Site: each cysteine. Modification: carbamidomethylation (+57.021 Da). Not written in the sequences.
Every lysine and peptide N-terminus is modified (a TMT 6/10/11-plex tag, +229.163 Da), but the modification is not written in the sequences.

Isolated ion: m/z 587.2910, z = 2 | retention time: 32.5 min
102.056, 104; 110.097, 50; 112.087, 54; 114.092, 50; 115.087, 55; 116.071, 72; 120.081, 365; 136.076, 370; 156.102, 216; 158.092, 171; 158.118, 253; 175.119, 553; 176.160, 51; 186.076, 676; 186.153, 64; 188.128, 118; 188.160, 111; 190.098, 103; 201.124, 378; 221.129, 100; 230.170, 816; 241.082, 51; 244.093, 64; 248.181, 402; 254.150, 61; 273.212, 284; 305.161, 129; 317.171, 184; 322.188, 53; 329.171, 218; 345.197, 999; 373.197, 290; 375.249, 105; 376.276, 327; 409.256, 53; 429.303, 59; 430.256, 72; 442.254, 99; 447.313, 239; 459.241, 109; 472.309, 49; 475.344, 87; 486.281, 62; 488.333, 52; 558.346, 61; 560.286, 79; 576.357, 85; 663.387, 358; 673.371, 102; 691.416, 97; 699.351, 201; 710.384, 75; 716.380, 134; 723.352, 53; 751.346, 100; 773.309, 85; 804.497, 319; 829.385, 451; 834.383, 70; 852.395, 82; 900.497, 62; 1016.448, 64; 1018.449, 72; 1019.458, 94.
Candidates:
#1 N(deam)NEYTFR, probability 0.95
Mods: deamidation on N1
Chemical formula: C49[13C]4H77N12[15N]O17
Theoretical neutral mass: 1172.5665 Da
Mass error: +0.8 ppm
Share of listed intensity explained: 40%
Backbone bonds with an ion: 5 of 6
Organism: Mus musculus
Annotation: 175.119 is y1, 322.188 is y2, 829.385 is y6, 345.197 is b1, 459.241 is b2, 751.346 is b4, 852.395 is b5, 158.092 is y1-NH3, 305.161 is y2-NH3, 834.383 is b5-H2O, 560.286 is a3, 723.352 is a4, 102.056 is imm(E), 112.087 is imm(R-NH3), 120.081 is imm(F), 136.076 is imm(Y), 230.170 is tag ion

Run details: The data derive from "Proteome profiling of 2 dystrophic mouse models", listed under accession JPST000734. The origin of the sample is Mus musculus. Sample conditions: strain: C57BL/6 background; material: tibialis anterior muscle; health: mixed: healthy and Duchenne muscular dystrophy models; time: 16 weeks of age; multiplexed genotypes: wild type, mdx, mdx52 (3 mice each); fraction: IEF fraction 26. The digesting enzyme was trypsin. MS instrument: Q Exactive | fragmentation: HCD.